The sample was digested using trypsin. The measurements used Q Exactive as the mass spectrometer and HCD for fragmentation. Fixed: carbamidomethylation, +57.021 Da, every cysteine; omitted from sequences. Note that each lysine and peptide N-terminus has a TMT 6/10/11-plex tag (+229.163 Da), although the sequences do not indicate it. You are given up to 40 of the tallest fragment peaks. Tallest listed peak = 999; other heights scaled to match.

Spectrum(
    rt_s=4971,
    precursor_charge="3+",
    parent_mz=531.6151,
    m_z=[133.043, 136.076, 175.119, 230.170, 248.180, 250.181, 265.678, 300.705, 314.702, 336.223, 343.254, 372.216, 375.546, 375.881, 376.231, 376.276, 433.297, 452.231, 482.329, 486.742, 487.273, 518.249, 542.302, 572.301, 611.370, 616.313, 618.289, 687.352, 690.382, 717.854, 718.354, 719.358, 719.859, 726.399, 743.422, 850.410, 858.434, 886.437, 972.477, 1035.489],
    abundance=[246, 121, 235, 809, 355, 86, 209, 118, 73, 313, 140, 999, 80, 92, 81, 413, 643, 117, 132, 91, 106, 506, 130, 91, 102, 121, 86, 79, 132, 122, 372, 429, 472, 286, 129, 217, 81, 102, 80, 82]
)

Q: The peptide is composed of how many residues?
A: Residue count: 9.

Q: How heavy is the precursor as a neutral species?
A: With 1.00728 as the proton mass, (m/z − 1.00728) × 3 = 1591.823 Da.

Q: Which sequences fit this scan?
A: IREDCCPGK
Reliability: 99%

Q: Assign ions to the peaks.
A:
mz,ion
133.043,immonium C(cam)
230.170,intact tag
250.181,b_2²⁺
265.678,y_3²⁺
314.702,b_3²⁺
343.254,b_1
372.216,b_4²⁺
376.276,y_1
433.297,y_2
452.231,b_5²⁺
482.329,b_2-NH3
611.370,b_3-NH3
690.382,y_4
726.399,b_4-NH3
743.422,b_4
850.410,y_5
886.437,b_5-NH3

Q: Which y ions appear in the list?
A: y1, y2, y3, y4 and y5.

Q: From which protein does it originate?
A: Leucine--tRNA ligase, cytoplasmic (LARS1, Q9P2J5), residues 1048 to 1056.

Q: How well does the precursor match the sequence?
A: m/z (calc) = 531.6145; error = +1.2 ppm.

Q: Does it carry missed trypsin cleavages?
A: 1: after R2.